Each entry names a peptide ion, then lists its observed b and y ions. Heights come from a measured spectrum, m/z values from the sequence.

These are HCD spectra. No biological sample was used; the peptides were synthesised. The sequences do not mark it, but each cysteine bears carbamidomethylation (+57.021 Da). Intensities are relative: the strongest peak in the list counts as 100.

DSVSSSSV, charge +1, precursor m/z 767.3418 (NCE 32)
203.066 = 65 b2, 205.118 = 85 y2, 292.150 = 40 y3
302.135 = 95 b3, 379.182 = 15 y4, 389.167 = 100 b4
466.214 = 27 y5, 476.199 = 20 b5, 565.283 = 12 y6

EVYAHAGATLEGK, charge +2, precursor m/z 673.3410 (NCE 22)
147.113 = 5 y1, 204.134 = 41 y2, 229.118 = 16 b2
333.177 = 13 y3, 392.182 = 19 b3, 442.235 = 23 y9²⁺
446.261 = 5 y4, 463.219 = 13 b4, 477.754 = 19 y10²⁺
507.256 = 2 b10²⁺, 547.309 = 6 y5, 559.285 = 100 y11²⁺
600.278 = 32 b5, 608.820 = 19 y12²⁺, 618.346 = 3 y6
671.315 = 36 b6, 675.367 = 52 y7, 728.336 = 2 b7
746.404 = 46 y8, 799.373 = 7 b8, 883.463 = 57 y9
900.421 = 5 b9, 954.500 = 24 y10, 1013.505 = 6 b10
1117.564 = 21 y11, 1142.548 = 34 b11, 1199.569 = 6 b12

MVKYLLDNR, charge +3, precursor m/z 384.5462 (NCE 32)
175.119 = 13 y1, 231.116 = 4 b2, 259.140 = 2 y4²⁺
289.162 = 100 y2, 359.211 = 3 b3, 404.189 = 49 y3
461.261 = 6 y7²⁺, 517.273 = 30 y4, 522.274 = 11 b4
630.357 = 22 y5, 635.359 = 6 b5, 793.420 = 41 y6
921.515 = 1 y7

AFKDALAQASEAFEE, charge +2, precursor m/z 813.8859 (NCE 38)
148.060 = 89 y1, 219.113 = 82 b2, 347.208 = 14 b3
359.200 = 11 b7²⁺, 423.229 = 36 b8²⁺, 424.171 = 36 y3
458.748 = 18 b9²⁺, 462.235 = 82 b4, 495.209 = 7 y4
502.264 = 4 b10²⁺, 533.272 = 89 b5, 566.785 = 7 b11²⁺
646.356 = 100 b6, 717.393 = 86 b7, 845.452 = 43 b8
916.489 = 29 b9, 1003.521 = 7 b10, 1132.563 = 14 b11
1203.600 = 14 b12